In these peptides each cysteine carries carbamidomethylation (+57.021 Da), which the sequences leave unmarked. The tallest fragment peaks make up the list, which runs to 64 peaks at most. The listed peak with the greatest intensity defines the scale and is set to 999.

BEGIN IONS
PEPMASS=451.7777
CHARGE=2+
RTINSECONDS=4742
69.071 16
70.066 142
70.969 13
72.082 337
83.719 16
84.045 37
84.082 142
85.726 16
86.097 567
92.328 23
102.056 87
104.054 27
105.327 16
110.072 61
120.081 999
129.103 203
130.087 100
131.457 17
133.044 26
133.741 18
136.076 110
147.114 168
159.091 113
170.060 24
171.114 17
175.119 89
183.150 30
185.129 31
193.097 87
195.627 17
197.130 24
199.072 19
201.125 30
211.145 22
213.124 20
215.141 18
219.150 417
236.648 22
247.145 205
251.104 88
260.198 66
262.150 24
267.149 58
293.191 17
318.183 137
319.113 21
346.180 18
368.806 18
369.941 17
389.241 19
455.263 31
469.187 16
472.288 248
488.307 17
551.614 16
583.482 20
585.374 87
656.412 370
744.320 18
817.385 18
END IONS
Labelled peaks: 70.066 [P immonium], 72.082 [V immonium], 86.097 [L/I immonium], 120.081 [F immonium], 171.114 [internal-VA], 175.119 [y1], 183.150 [internal-LP-CO], 185.129 [internal-AL], 201.125 [internal-LS], 211.145 [internal-LP], 219.150 [a2], 236.648 [y4(2+)], 247.145 [b2], 262.150 [y2], 293.191 [y5(2+)], 318.183 [b3], 455.263 [y4-NH3], 472.288 [y4], 585.374 [y5], 656.412 [y6]
Possible identities:
1. FVALPLSR | strong, 95%
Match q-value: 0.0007
Source protein: Ceramide synthase 4 (Cers4, Q9D6J1)
Order not shown by the fragments: F1-V2, P5-L6

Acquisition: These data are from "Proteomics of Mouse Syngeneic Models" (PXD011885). The sample analysed here came from Mus musculus. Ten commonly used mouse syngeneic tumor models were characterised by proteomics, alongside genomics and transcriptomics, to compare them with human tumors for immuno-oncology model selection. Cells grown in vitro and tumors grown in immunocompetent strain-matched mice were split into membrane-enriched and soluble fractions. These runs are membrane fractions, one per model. The peptides come from proteins digested with trypsin. Run on Q Exactive, fragmented with HCD.